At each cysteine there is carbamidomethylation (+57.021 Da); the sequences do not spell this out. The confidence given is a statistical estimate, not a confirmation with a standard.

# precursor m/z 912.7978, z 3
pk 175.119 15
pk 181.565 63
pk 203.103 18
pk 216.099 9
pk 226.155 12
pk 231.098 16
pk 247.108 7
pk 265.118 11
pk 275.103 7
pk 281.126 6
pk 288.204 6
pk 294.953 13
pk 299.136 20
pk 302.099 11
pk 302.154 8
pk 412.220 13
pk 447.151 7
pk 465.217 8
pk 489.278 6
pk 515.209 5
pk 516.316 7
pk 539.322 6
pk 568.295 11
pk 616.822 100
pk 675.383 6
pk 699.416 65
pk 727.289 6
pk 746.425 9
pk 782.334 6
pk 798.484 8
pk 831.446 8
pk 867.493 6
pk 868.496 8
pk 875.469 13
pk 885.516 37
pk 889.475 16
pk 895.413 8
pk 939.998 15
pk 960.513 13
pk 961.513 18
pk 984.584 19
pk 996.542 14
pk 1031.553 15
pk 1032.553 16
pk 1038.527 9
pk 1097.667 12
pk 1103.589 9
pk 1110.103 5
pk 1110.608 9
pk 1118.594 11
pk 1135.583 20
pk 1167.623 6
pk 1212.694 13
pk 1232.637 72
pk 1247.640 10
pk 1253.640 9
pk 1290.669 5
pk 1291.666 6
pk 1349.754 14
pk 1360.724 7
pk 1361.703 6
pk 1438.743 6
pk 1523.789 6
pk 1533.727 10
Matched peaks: 175.12 y1+; 203.10 a2+; 231.10 b2+; 302.10 int EGD; 489.28 y4+; 675.38 y12++; 699.42 y6+; 727.29 b7-H2O+; 798.48 y7+; 868.50 y8-NH3+; 885.52 y8+; 940.00 y17++; 984.58 y9+; 996.54 y18++; 1097.67 y10+; 1110.10 y20++; 1110.61 y20++ isotope; 1167.62 y21++; 1212.69 y11+; 1253.64 y23++; 1349.75 y12+
Top candidate: TEGDDGK(+42.01)IEVDSVHDLVSVPLSGK(+42.01)R
How sure: 90%
Monoisotopic mass: 2735.3614 Da
Mass error: +3.7 ppm
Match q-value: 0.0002
Protein: Cell division control protein 25 (CDC25, P04821)
Protein's organism: Saccharomyces cerevisiae
Observed mass: 2735.372 Da

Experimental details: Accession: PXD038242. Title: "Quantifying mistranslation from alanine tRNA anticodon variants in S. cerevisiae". In terms of species, the sample is from Saccharomyces cerevisiae. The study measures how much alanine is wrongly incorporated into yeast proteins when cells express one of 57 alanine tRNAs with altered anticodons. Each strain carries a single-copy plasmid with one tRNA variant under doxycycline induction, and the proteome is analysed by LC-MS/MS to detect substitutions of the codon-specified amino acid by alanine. Sample details: material: cells; medium: medium lacking leucine and uracil. Digestion of the proteins employed trypsin. Fragment spectra were generated by HCD and measured on Orbitrap Eclipse.